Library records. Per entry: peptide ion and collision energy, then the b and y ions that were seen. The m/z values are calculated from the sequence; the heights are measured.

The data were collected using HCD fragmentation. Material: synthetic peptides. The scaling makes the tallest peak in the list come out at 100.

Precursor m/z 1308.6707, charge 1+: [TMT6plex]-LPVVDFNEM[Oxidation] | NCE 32
m/z:1143.625; h:15; assignment:b8 / m/z:1014.582; h:16; assignment:b7 / m/z:966.424; h:8; assignment:y8 / m/z:900.539; h:16; assignment:b6
m/z:770.303; h:1; assignment:y6 / m/z:753.471; h:75; assignment:b5 / m/z:671.234; h:1; assignment:y5 / m/z:638.444; h:37; assignment:b4
m/z:556.207; h:2; assignment:y4 / m/z:539.375; h:53; assignment:b3 / m/z:440.307; h:12; assignment:b2 / m/z:409.139; h:3; assignment:y3
m/z:343.254; h:100; assignment:b1 / m/z:295.096; h:2; assignment:y2

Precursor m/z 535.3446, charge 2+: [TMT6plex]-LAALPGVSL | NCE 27
m/z:938.587; h:4; assignment:b8 / m/z:851.555; h:53; assignment:b7 / m/z:752.487; h:52; assignment:b6 / m/z:598.413; h:100; assignment:b4
m/z:485.328; h:13; assignment:b3 / m/z:472.277; h:31; assignment:y5 / m/z:414.291; h:2; assignment:b2 / m/z:343.254; h:1; assignment:b1
m/z:318.202; h:2; assignment:y3 / m/z:219.134; h:58; assignment:y2 / m/z:132.102; h:8; assignment:y1

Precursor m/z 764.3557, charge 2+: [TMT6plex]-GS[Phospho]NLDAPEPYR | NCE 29
m/z:1093.476; h:6; assignment:b8 / m/z:1074.521; h:8; assignment:y9 / m/z:960.479; h:2; assignment:y8 / m/z:867.381; h:9; assignment:b6
m/z:847.394; h:5; assignment:y7 / m/z:796.344; h:28; assignment:b5 / m/z:732.367; h:100; assignment:y6 / m/z:681.317; h:3; assignment:b4
m/z:661.330; h:12; assignment:y5 / m/z:564.278; h:1; assignment:y4 / m/z:454.190; h:5; assignment:b2 / m/z:435.235; h:36; assignment:y3
m/z:287.192; h:6; assignment:b1 / m/z:175.119; h:15; assignment:y1

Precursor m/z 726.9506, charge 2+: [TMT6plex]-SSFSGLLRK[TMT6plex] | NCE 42
m/z:1136.699; h:16; assignment:y8 / m/z:1077.625; h:11; assignment:b8 / m/z:1049.667; h:13; assignment:y7 / m/z:921.524; h:29; assignment:b7
m/z:902.598; h:13; assignment:y6 / m/z:815.566; h:12; assignment:y5 / m/z:808.440; h:45; assignment:b6 / m/z:758.545; h:3; assignment:y4
m/z:695.356; h:55; assignment:b5 / m/z:645.461; h:7; assignment:y3 / m/z:638.335; h:18; assignment:b4 / m/z:568.853; h:3; assignment:y8^2+
m/z:551.303; h:25; assignment:b3 / m/z:539.316; h:11; assignment:b8^2+ / m/z:532.377; h:9; assignment:y2 / m/z:525.337; h:6; assignment:y7^2+
m/z:451.803; h:4; assignment:y6^2+ / m/z:408.287; h:3; assignment:y5^2+ / m/z:404.234; h:43; assignment:b2 / m/z:376.276; h:100; assignment:y1
m/z:317.202; h:49; assignment:b1

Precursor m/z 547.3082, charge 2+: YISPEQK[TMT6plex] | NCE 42
m/z:817.462; h:32; assignment:y5 / m/z:730.430; h:48; assignment:y4 / m/z:633.377; h:68; assignment:y3 / m/z:504.334; h:100; assignment:y2
m/z:409.234; h:4; assignment:y5^2+ / m/z:376.276; h:100; assignment:y1 / m/z:365.718; h:37; assignment:y4^2+ / m/z:364.187; h:4; assignment:b3
m/z:277.155; h:27; assignment:b2

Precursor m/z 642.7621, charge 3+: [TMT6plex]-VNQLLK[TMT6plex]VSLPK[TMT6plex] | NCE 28
m/z:799.524; h:28; assignment:y10^2+ / m/z:797.508; h:8; assignment:b5 / m/z:772.513; h:13; assignment:y5 / m/z:742.502; h:5; assignment:y9^2+
m/z:727.479; h:78; assignment:b9^2+ / m/z:684.424; h:10; assignment:b4 / m/z:678.473; h:12; assignment:y8^2+ / m/z:673.445; h:43; assignment:y4
m/z:670.937; h:58; assignment:b8^2+ / m/z:627.421; h:95; assignment:b7^2+ / m/z:621.931; h:23; assignment:y7^2+ / m/z:586.413; h:19; assignment:y3
m/z:577.887; h:73; assignment:b6^2+ / m/z:571.340; h:6; assignment:b3 / m/z:565.389; h:25; assignment:y6^2+ / m/z:473.328; h:100; assignment:y2
m/z:443.282; h:7; assignment:b2 / m/z:376.276; h:22; assignment:y1 / m/z:329.239; h:29; assignment:b1

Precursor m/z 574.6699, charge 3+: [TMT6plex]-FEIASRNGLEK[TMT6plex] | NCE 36
m/z:1346.727; h:3; assignment:b10 / m/z:1032.600; h:2; assignment:y7 / m/z:933.536; h:3; assignment:b6 / m/z:789.467; h:53; assignment:y5
m/z:777.434; h:27; assignment:b5 / m/z:690.402; h:60; assignment:b4 / m/z:675.424; h:50; assignment:y4 / m/z:673.385; h:52; assignment:y10^2+
m/z:619.365; h:55; assignment:b3 / m/z:618.402; h:24; assignment:y3 / m/z:608.864; h:70; assignment:y9^2+ / m/z:552.804; h:13; assignment:b8^2+
m/z:552.322; h:20; assignment:y8^2+ / m/z:524.293; h:13; assignment:b7^2+ / m/z:516.804; h:9; assignment:y7^2+ / m/z:506.281; h:67; assignment:b2
m/z:505.318; h:100; assignment:y2 / m/z:473.288; h:5; assignment:y6^2+ / m/z:467.271; h:41; assignment:b6^2+ / m/z:377.239; h:28; assignment:b1
m/z:376.276; h:82; assignment:y1

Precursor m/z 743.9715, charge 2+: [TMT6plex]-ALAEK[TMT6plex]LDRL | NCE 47
m/z:1186.736; h:3; assignment:y8 / m/z:1073.652; h:5; assignment:y7 / m/z:1002.615; h:1; assignment:y6 / m/z:873.572; h:7; assignment:y5
m/z:678.424; h:2; assignment:b8^2+ / m/z:614.371; h:24; assignment:b4 / m/z:600.374; h:10; assignment:b7^2+ / m/z:542.860; h:1; assignment:b6^2+
m/z:537.329; h:1; assignment:y7^2+ / m/z:516.314; h:4; assignment:y4 / m/z:486.318; h:7; assignment:b5^2+ / m/z:485.328; h:34; assignment:b3
m/z:437.290; h:2; assignment:y5^2+ / m/z:414.291; h:59; assignment:b2 / m/z:403.230; h:9; assignment:y3 / m/z:301.207; h:100; assignment:b1
m/z:288.203; h:76; assignment:y2

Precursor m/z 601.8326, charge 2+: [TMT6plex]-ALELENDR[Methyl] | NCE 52
m/z:785.461; h:1; assignment:b5 / m/z:660.331; h:2; assignment:y5 / m/z:656.418; h:5; assignment:b4 / m/z:547.247; h:1; assignment:y4
m/z:543.334; h:38; assignment:b3 / m/z:418.204; h:6; assignment:y3 / m/z:414.291; h:29; assignment:b2 / m/z:304.162; h:6; assignment:y2
m/z:301.207; h:64; assignment:b1 / m/z:189.135; h:100; assignment:y1

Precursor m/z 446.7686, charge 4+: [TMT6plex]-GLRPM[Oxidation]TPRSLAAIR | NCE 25
m/z:499.961; h:50; assignment:y13^3+ / m/z:442.277; h:100; assignment:y8^2+ / m/z:430.277; h:100; assignment:y4 / m/z:278.692; h:50; assignment:b3^2+
m/z:175.119; h:100; assignment:y1

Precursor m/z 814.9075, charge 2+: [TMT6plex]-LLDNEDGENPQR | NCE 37
m/z:1286.561; h:18; assignment:y11 / m/z:1229.585; h:18; assignment:b9 / m/z:1173.477; h:14; assignment:y10 / m/z:1115.542; h:17; assignment:b8
m/z:1058.450; h:40; assignment:y9 / m/z:986.499; h:9; assignment:b7 / m/z:944.407; h:5; assignment:y8 / m/z:929.478; h:34; assignment:b6
m/z:814.451; h:17; assignment:b5 / m/z:700.337; h:100; assignment:y6 / m/z:685.408; h:10; assignment:b4 / m/z:643.316; h:2; assignment:y5
m/z:571.365; h:52; assignment:b3 / m/z:514.273; h:34; assignment:y4 / m/z:456.338; h:20; assignment:b2 / m/z:400.230; h:25; assignment:y3
m/z:343.254; h:49; assignment:b1 / m/z:303.178; h:2; assignment:y2 / m/z:175.119; h:29; assignment:y1

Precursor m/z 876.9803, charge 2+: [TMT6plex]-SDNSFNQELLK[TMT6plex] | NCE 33
m/z:1377.685; h:30; assignment:b10 / m/z:1321.731; h:22; assignment:y9 / m/z:1264.601; h:28; assignment:b9 / m/z:1207.688; h:9; assignment:y8
m/z:1151.517; h:46; assignment:b8 / m/z:1022.474; h:19; assignment:b7 / m/z:973.588; h:12; assignment:y6 / m/z:894.415; h:25; assignment:b6
m/z:859.545; h:9; assignment:y5 / m/z:780.373; h:11; assignment:b5 / m/z:731.486; h:20; assignment:y4 / m/z:633.304; h:24; assignment:b4
m/z:602.444; h:32; assignment:y3 / m/z:546.272; h:7; assignment:b3 / m/z:489.360; h:36; assignment:y2 / m/z:432.229; h:49; assignment:b2
m/z:376.276; h:100; assignment:y1 / m/z:317.202; h:10; assignment:b1

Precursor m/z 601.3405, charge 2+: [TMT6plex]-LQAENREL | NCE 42
m/z:859.427; h:37; assignment:y7 / m/z:785.435; h:39; assignment:b5 / m/z:731.368; h:27; assignment:y6 / m/z:671.393; h:96; assignment:b4
m/z:660.331; h:10; assignment:y5 / m/z:542.350; h:90; assignment:b3 / m/z:535.793; h:11; assignment:b7^2+ / m/z:531.289; h:80; assignment:y4
m/z:471.313; h:100; assignment:b2 / m/z:417.246; h:14; assignment:y3 / m/z:343.254; h:97; assignment:b1 / m/z:132.102; h:23; assignment:y1

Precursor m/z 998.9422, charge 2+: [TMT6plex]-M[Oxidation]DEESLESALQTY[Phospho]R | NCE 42
m/z:1505.652; h:12; assignment:y12 / m/z:1247.567; h:20; assignment:y10 / m/z:1160.535; h:17; assignment:y9 / m/z:1047.451; h:9; assignment:y8
m/z:950.434; h:9; assignment:b6 / m/z:918.408; h:55; assignment:y7 / m/z:837.350; h:17; assignment:b5 / m/z:831.376; h:21; assignment:y6
m/z:760.339; h:17; assignment:y5 / m/z:750.318; h:9; assignment:b4 / m/z:621.275; h:5; assignment:b3 / m/z:519.196; h:25; assignment:y3
m/z:492.233; h:6; assignment:b2 / m/z:418.149; h:29; assignment:y2 / m/z:377.206; h:8; assignment:b1 / m/z:175.119; h:100; assignment:y1